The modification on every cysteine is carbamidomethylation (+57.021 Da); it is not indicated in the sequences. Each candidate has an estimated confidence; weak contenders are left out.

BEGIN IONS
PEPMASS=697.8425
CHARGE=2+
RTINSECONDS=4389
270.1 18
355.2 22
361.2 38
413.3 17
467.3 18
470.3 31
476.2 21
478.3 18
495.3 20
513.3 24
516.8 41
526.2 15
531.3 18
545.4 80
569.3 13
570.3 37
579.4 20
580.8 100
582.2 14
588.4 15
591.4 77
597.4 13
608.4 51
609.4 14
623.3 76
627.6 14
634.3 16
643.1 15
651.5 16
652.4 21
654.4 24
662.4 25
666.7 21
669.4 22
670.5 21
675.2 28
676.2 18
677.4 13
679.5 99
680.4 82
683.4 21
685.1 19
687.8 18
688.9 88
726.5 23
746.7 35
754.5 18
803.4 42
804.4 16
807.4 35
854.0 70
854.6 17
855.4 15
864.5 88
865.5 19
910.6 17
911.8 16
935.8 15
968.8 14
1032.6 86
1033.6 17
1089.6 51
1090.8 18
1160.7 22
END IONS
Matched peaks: y3 = 361.2, y4 = 476.2, y5 = 623.3, y7 = 807.4, y8 = 864.5, y10 = 1032.6, y10^2 = 516.8, y11 = 1089.6, y11^2 = 545.4, y12 = 1160.7, y12^2 = 580.8, y13^2 = 654.4, b6 = 531.3, b7 = 588.4, b6-18 = 513.3, b8-18 = 683.4, b9-18 = 754.5, precursor-18^2 = 688.9, y8 M+1 = 865.5, y10 M+1 = 1033.6, y11 M+1 = 1090.8
Candidate: SFAGPAGLAFDGER
Confidence in the match: 0.99
PTMs: none; Formula: C62H91N17O20; Precursor error: +5.6 ppm; Matched intensity: 44%; Protein's organism: Myxococcus xanthus; Neutral mass: 1393.670 Da

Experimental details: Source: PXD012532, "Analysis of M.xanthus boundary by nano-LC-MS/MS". Organism of origin: Myxococcus xanthus DK 1622. The sample: strain: DK1622; material: colony cells from interaction zone; medium: CTT agar (1.5%); pairing: wild type with wild type (non-boundary); genotype: wild type. The peptides result from digestion with trypsin. MS/MS on LTQ Orbitrap Velos, fragmentation by CID. The fragment scans are low resolution (about ±0.5 m/z).